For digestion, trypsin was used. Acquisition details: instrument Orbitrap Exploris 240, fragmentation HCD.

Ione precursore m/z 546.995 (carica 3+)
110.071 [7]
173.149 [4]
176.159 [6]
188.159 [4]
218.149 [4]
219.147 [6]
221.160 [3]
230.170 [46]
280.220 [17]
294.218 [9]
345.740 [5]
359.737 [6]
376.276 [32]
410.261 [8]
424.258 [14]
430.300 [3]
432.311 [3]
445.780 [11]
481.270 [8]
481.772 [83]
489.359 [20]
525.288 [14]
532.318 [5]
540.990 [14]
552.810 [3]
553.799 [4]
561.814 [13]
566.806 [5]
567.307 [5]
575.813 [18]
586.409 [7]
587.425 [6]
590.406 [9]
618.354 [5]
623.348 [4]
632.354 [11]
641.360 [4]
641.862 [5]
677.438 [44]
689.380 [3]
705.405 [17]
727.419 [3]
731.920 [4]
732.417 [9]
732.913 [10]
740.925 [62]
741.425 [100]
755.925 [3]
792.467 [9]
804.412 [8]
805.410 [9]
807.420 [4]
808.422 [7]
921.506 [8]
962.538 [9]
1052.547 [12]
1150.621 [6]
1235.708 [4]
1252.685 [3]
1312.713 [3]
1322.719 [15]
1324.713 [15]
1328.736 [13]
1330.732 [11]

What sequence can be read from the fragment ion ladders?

Since the precursor at m/z 546.995 has charge 3+, its neutral mass is 1637.963 Da.

The y-ion series, read from the C-terminus, with a start of 19.018 (water plus a proton):
y1 376.276: +357.258 = K(+229.16)
y2 489.359: +113.083 = L/I
y3 590.406: +101.047 = T
y4 677.438: +87.032 = S
y5 792.467: +115.029 = D
y6 921.506: +129.039 = E
y7 1052.547: +131.041 = M
How far from the last y ion to MH+? 586.42 = K(+229.16) with the terminal +229.16

The b series goes from the N-terminus, and its starting value is a proton (1.007):
b1 587.425: +586.418 = K(+229.16) with the terminal +229.16
b? 962.538: +375.113 = an unresolved gap
b? 1150.621: +188.083 = a gap that fits S + T (order open)
Beyond the last b ion, up to the whole peptide (MH+, less water): 470.34 = a gap that fits K(+229.16) + L/I (order open)

Record: peptide [TMT6plex]-K[TMT6plex]MEDSTLK[TMT6plex], matched; mass 1637.963 Da, calculated. These steps cannot tell L from I.

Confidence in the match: 0.99
What each peak is:
376.276,y1
489.359,y2
590.406,y3
677.438,y4
792.467,y5
921.506,y6
1052.547,y7
587.425,b1
294.218,b1^2+
359.737,b2^2+
424.258,b3^2+
962.538,b4
481.772,b4^2+
525.288,b5^2+
1150.621,b6
575.813,b6^2+
632.354,b7^2+
566.806,b6-18^2+
623.348,b7-18^2+
540.990,precursor-18^3+
230.170,intact tag
567.307,b6-18^2+ M+1